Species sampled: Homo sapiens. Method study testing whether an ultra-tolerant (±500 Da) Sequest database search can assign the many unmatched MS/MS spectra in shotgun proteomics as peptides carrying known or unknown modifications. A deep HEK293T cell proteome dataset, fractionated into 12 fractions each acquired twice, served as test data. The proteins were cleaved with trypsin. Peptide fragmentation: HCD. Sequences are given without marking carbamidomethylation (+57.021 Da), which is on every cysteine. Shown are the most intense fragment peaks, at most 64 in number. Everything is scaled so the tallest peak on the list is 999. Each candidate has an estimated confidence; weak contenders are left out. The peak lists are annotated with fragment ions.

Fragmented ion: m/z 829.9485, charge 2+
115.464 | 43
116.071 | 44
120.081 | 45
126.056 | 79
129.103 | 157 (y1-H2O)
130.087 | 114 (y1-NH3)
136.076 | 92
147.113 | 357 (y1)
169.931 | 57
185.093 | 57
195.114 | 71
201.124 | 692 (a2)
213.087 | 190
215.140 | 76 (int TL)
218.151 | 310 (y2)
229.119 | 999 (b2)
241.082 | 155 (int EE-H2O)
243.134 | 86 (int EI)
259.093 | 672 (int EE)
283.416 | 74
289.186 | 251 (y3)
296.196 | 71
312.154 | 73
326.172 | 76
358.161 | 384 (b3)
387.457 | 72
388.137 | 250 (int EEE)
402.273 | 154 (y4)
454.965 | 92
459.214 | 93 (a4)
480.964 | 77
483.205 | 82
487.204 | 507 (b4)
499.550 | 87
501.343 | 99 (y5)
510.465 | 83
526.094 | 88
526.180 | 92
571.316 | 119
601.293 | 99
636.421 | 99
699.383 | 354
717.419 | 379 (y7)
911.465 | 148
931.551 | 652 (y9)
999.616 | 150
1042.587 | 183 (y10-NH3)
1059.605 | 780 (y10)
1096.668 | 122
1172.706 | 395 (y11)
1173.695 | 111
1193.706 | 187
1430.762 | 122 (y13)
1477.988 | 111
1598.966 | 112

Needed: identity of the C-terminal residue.
Lysine (K).

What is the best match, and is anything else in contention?
VEEEIQTLSQ[Deamidated]VLAAK
Assignment confidence: 99%

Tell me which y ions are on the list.
y1, y2, y3, y4, y5, y7, y9, y10, y11 and y13.

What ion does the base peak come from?
The signal at m/z 229.119 corresponds to b2, namely the first 2 residues (VE), charge 1+.

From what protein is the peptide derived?
Tumor protein D52 (TPD52, P55327), residues 86 to 100.

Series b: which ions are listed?
b2, b3 and b4.